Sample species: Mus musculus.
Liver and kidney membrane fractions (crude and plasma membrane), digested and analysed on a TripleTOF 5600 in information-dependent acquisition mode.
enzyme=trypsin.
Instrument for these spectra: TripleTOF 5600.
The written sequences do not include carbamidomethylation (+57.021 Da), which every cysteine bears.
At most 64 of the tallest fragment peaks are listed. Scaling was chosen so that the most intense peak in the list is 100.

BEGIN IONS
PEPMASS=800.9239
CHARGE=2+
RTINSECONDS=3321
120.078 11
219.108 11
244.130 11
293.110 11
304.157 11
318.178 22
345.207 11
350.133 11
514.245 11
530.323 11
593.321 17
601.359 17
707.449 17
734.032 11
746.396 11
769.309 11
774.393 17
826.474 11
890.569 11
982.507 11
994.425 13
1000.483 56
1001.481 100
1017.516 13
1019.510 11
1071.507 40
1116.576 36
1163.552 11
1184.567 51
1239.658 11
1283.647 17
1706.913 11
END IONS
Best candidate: AFVVLAPEFLSHDR (prob. 90%)
Formula: C75H113N19O20
Share of listed intensity explained: 34%
Backbone bonds with an ion: 6 of 13
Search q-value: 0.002
Precursor neutral mass: 1599.833 Da
Order not fixed by the main ion series: A1-F2, V4-L5, P7-E8, F9-L10, S11-R14
Peak identities:
immonium F: 120.078
b2: 219.108
b3: 318.178
y4: 514.245
b5: 530.323
b6: 601.359
y6: 774.393
y8: 1000.483
y9: 1071.507
y11: 1283.647